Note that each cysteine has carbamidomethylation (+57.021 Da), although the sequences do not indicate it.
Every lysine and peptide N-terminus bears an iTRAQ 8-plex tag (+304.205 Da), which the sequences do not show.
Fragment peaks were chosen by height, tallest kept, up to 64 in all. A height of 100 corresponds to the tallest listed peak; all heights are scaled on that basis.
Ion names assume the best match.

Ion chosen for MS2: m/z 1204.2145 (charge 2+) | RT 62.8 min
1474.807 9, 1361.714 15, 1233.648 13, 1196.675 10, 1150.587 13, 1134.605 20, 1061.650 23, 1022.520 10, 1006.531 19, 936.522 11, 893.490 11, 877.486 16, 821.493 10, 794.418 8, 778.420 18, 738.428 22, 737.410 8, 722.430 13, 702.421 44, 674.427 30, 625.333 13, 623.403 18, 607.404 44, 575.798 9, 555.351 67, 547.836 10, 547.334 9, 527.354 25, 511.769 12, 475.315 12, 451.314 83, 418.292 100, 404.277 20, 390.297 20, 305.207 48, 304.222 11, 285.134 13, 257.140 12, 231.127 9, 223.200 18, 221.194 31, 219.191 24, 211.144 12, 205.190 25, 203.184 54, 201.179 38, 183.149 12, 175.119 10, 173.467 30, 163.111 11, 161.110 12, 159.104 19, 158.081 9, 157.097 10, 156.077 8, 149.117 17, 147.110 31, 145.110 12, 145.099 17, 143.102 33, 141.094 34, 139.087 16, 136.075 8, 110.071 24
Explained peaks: 110.071: imm(H); 136.075: imm(Y); 390.297: a1+; 418.292: b1+; 451.314: y1+; 527.354: a2+; 555.351: b2+; 674.427: a3+; 702.421: b3+; 722.430: b10++; 738.428: y4+; 1061.650: y7+
Assignment: IHFPLVTYAPIISAEK (confidence 90%)
Modifications: only the fixed ones; Cleavages seen: 7 of 15; Order not fixed by the main ion series: P4-A9, S13-E15

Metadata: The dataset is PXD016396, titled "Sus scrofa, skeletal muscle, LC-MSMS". Organism(s): Sus scrofa domesticus. Recorded for this sample: run type: fraction series; strain: Duroc x Landrace x Large White crossbred; material: longissimus dorsi skeletal muscle; multiplexed diets: control (1.31% lysine), lysine deficiency (0.83% lysine), lysine rescue, pooled reference; fraction: 12. Enzyme: trypsin. MS/MS on Orbitrap Fusion, fragmentation by HCD.